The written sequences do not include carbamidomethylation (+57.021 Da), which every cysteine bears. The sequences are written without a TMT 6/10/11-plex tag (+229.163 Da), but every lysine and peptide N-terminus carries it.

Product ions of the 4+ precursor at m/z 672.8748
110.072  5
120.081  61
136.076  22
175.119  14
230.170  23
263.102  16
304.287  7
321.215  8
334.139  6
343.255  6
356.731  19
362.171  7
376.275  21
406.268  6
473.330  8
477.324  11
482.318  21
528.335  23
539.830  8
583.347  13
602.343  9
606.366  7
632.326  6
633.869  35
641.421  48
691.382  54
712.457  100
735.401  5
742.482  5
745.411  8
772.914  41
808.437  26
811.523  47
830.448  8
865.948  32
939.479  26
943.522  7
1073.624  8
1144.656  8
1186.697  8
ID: QGLLAVFDAYDTSDKETK
Estimated probability: 99%
Next best: -
PTMs: only the fixed ones; Elemental formula: C112[13C]12H197N24[15N]3O38; Monoisotopic mass: 2687.4626 Da; Precursor mass error: +2.8 ppm; Intensity explained: 84%; Stretches of unproven order: Q1-L3
Labelled peaks:
712.457,b5+
120.081,imm. F
691.382,y8++
641.421,b4+
811.523,b6+
772.914,y9++
633.869,y7++
865.948,y11++
939.479,y12++
808.437,y10++
230.170,tag ion
528.335,b3+
136.076,imm. Y
482.318,y4++
376.275,y1+
263.102,internal FD
583.347,y6++
477.324,y2+
539.830,y5++
1144.656,b9+
1073.624,b8+
362.171,internal VFD
606.366,y3+
334.139,internal FDA

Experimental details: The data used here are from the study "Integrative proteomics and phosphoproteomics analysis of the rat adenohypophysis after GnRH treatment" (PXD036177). Sample source (organism): Rattus norvegicus. Sample details: material: adenohypophysis; multiplexed conditions: negative control and GnRH (gonadorelin) treated. The peptides come from proteins digested with trypsin. Fragmentation by HCD; spectra measured on Q Exactive HF.